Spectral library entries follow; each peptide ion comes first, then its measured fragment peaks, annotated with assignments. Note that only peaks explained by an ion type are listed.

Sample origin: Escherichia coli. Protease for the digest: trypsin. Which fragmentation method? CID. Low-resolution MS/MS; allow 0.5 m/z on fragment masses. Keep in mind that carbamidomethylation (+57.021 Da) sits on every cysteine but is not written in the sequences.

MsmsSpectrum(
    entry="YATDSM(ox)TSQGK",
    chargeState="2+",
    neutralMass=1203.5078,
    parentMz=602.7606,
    mass=[204.2,207.1,235.1,336.1,419.2,451.2,476.7,485.8,538.2,594.0,685.3,754.3,755.2,869.4,870.4,970.5,971.4,983.4,1001.4],
    height=[3,7,8,4,4,5,14,17,3,100,3,11,3,14,4,35,11,3,5],
    label=["y2","a2","b2","b3","y4","b4","y9-H2O^2+","y9^2+","b5","prec-H2O^2+","b6","y7","y7 isotope","y8","y8 isotope","y9","y9 isotope","b9-H2O","b9"]
)
Reliability: high